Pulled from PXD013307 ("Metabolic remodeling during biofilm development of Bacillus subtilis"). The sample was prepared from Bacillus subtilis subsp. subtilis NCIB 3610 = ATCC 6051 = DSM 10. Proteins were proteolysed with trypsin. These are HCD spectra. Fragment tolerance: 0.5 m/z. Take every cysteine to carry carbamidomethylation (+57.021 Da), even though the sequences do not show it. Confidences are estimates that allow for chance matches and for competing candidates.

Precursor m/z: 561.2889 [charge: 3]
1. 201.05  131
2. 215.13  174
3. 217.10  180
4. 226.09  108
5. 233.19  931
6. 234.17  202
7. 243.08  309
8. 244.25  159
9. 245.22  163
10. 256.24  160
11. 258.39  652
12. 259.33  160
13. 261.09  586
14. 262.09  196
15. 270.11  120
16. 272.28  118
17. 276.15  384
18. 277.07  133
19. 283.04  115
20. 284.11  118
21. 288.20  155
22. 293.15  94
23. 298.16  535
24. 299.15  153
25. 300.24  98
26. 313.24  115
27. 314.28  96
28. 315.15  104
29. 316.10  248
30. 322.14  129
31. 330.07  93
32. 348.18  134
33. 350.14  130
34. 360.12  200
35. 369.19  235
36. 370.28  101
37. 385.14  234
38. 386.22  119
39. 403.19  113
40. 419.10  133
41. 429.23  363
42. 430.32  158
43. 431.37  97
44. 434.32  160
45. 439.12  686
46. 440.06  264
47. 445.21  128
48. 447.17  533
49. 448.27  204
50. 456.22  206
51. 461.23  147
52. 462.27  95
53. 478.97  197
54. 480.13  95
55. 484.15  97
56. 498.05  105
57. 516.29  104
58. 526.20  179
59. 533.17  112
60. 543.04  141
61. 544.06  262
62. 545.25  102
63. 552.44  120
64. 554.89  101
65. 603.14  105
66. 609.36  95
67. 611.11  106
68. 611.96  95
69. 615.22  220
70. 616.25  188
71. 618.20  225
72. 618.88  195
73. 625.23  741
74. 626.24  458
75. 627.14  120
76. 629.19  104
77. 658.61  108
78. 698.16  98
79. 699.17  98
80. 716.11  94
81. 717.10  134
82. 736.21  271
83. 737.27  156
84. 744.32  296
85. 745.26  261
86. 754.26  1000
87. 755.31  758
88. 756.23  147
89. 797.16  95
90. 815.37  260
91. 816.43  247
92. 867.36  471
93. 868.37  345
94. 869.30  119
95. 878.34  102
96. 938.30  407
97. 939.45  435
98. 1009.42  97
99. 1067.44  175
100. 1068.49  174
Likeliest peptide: FLVSPAEALEWYEK
Match confidence: 0.99
Modifications: none; Chemical formula: C81H116N16O23; Calculated monoisotopic mass: 1680.8399 Da; Precursor mass error: +2.9 ppm; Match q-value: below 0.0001; From protein: Uncharacterized protein YxbC (yxbC, P46327); Protein's organism: Bacillus subtilis
Ion assignments: 233.19 is a2, 243.08 is b2-H2O, 261.09 is b2, 276.15 is y2, 360.12 is b3, 429.23 is b4-H2O, 439.12 is y3, 440.06 is y3 13C, 447.17 is b4, 448.27 is b4 13C, 526.20 is b5-H2O, 615.22 is b6, 618.20 is y10 2+, 625.23 is y4, 744.32 is b7, 754.26 is y5, 815.37 is b8, 867.36 is y6, 938.30 is y7, 1067.44 is y8